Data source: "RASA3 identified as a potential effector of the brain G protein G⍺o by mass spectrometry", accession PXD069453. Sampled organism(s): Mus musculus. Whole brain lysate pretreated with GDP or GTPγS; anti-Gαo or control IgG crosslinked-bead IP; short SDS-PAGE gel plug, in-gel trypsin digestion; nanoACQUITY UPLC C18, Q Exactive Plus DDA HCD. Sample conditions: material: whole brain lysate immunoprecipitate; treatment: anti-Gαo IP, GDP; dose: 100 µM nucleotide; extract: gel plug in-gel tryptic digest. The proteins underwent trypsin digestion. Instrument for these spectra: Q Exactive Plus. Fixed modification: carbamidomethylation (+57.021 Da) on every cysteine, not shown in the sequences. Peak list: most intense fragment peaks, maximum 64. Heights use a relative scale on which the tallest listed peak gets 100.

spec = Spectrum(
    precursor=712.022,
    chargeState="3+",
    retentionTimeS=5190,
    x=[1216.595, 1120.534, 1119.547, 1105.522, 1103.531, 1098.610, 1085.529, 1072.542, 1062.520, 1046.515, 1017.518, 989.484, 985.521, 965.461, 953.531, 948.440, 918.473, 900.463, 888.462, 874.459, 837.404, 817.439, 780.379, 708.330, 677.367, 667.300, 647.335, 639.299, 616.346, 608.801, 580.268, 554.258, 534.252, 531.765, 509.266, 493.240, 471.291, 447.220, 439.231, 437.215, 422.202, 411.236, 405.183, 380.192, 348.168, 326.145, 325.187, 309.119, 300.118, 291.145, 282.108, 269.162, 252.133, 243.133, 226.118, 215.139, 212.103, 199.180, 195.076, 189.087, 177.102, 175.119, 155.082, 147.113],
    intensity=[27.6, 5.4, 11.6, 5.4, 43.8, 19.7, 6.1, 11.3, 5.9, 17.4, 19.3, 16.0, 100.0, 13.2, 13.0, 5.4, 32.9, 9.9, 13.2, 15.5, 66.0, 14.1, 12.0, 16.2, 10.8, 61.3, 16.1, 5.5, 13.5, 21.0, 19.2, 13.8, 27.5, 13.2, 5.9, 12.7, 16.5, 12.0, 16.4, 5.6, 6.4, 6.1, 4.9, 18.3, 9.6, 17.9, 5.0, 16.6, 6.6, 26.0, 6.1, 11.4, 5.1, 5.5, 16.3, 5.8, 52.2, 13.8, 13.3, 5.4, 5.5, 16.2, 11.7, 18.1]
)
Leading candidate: STGGPPGPGPLPGPQGLSSSSGSR - 99%
PTMs: none
Chemical formula: C89H144N28O33
Monoisotopic mass: 2133.0451 Da
Intensity explained: 42%
Backbone bonds with an ion: 13 of 23
Source protein: Arf-GAP with GTPase, ANK repeat and PH domain-containing protein 2 (Agap2, Q3UHD9)
Protein's organism: Mus musculus
Precursor neutral mass: 2133.044 Da
Annotation: 175.119 = y1 | 189.087 = b2 | 212.103 = int. GGP | 252.133 = int. GPP | 380.192 = int. PGPQ | 437.215 = int. PGPQG | 493.240 = y5 | 531.765 = y11++ | 554.258 = b7 | 580.268 = y6 | 608.801 = y13++ | 667.300 = y7 | 708.330 = b9 | 780.379 = y8 | 837.404 = y9 | 900.463 = b11-H2O | 918.473 = b11 | 948.440 = y10-NH3 | 965.461 = y10 | 1062.520 = y11 | 1072.542 = b13 | 1119.547 = y12 | 1216.595 = y13